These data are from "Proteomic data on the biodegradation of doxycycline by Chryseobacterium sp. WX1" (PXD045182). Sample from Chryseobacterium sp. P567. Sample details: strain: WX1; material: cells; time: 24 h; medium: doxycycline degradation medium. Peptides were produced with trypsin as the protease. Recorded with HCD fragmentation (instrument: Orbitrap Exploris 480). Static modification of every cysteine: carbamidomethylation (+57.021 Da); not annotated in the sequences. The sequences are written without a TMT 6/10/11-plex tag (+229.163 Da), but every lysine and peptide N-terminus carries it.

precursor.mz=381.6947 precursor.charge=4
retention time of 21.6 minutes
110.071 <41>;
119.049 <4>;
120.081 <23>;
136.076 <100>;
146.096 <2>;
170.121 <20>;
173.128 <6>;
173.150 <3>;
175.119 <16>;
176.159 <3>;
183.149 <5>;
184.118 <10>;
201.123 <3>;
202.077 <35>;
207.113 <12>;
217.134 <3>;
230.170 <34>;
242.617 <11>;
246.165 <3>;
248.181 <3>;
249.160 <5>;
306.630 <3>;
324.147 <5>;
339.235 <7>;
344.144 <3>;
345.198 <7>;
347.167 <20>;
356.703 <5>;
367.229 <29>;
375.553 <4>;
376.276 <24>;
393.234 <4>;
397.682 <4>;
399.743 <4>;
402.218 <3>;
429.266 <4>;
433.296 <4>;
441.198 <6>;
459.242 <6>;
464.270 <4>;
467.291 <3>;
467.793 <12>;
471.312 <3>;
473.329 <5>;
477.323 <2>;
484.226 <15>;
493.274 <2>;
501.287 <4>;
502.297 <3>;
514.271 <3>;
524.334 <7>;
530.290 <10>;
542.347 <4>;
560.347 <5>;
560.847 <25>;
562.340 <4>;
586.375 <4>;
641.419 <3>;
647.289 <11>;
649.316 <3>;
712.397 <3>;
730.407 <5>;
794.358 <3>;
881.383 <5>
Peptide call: HYLSFYHGDR
Conf.: confident, 99%
Mods: only the fixed ones
Theoretical neutral mass: 1522.7520 Da
Precursor mass error: -1.5 ppm
Cleavages seen: 8 of 9
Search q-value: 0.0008
Order taken from the database: G8-D9
What each peak is:
  110.071 imm H
  120.081 imm F
  136.076 imm Y
  173.128 internal LS-CO
  175.119 y1
  184.118 b1++
  201.123 internal LS
  230.170 intact tag
  242.617 y4++
  324.147 y5++
  339.235 a1
  347.167 y3
  356.703 b4-H2O++
  367.229 b1
  397.682 y6++
  441.198 y7++
  484.226 y4
  502.297 a2
  530.290 b2
  647.289 y5
  712.397 b4-H2O
  730.407 b4
  794.358 y6
  881.383 y7